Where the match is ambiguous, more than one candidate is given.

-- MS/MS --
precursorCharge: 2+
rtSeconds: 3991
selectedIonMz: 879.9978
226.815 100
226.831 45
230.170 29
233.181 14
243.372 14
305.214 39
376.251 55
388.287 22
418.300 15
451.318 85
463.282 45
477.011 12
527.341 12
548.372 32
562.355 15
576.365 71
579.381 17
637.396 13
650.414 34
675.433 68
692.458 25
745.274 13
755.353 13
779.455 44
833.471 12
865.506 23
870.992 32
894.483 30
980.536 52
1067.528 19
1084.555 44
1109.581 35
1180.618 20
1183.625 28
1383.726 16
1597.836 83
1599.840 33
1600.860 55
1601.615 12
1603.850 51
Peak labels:
ion	m/z
y1	451.318
b3	576.365
b4	675.433
b1	376.251
b6	980.536
b2	463.282
y4	779.455
y6	1084.555
tag ion	305.214
b7	1109.581
y3	650.414
parent-H2O^2	870.992
a3	548.372
y5	894.483
y7	1183.625
b5	865.506
b8	1180.618
y6-NH3	1067.528
y2	579.381
y2-NH3	562.355
Matches:
#1 [TMTpro]-ASLVW[Trp->Kynurenin]DEAQK[TMTpro] (90%)
Mods: a TMTpro tag on the N-terminus, oxidation to kynurenine on W5 and a TMTpro tag on K10
Elemental formula: C66[13C]14H129N15[15N]4O24
Precursor mass error: +0.1 ppm
Backbone bonds with an ion: 9 of 9
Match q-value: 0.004
Precursor neutral mass: 1757.981 Da
Order not shown by the fragments: none

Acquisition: Digest: trypsin. For these measurements the instrument was Orbitrap Fusion Lumos.